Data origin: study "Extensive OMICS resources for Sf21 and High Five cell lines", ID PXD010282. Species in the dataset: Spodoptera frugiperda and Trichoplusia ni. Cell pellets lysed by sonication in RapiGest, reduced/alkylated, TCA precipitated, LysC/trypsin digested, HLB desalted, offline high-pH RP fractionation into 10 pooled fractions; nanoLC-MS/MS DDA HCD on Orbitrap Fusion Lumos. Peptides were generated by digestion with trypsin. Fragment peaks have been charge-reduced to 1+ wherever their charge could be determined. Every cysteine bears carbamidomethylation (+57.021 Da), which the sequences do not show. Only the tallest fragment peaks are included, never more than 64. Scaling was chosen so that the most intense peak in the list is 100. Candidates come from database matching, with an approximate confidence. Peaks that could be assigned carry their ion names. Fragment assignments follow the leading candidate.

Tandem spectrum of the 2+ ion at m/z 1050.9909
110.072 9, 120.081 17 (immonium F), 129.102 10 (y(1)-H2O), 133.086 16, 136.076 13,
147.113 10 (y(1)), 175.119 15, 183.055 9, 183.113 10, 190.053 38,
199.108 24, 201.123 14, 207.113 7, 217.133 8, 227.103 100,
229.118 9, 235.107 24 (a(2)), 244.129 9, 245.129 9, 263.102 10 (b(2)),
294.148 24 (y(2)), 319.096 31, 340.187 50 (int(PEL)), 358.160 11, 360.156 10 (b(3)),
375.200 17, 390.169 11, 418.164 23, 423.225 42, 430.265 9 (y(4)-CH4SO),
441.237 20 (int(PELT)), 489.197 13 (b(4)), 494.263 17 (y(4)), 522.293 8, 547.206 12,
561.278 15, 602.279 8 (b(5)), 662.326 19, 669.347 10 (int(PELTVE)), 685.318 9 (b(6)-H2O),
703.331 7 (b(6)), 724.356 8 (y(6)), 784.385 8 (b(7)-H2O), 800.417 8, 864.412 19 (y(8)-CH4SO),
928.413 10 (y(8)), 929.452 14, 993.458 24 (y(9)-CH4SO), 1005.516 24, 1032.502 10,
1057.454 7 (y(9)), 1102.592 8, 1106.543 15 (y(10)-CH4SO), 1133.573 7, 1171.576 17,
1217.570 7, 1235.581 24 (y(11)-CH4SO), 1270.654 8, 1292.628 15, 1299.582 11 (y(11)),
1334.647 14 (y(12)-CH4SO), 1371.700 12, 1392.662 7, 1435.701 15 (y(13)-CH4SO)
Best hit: DFPELTVEIEGM[+15.9949]TESIM[+15.9949]K
Match probability: 99%
Modifications: oxidation on M12 and oxidation on M17
Chemical formula: C90H145N19O34S2
Precursor error: +1.4 ppm
Neutral mass: 2099.967 Da
Order not fixed by the main ion series: D1-F2, E8-I9, G11-M12, T13-E14, S15-I16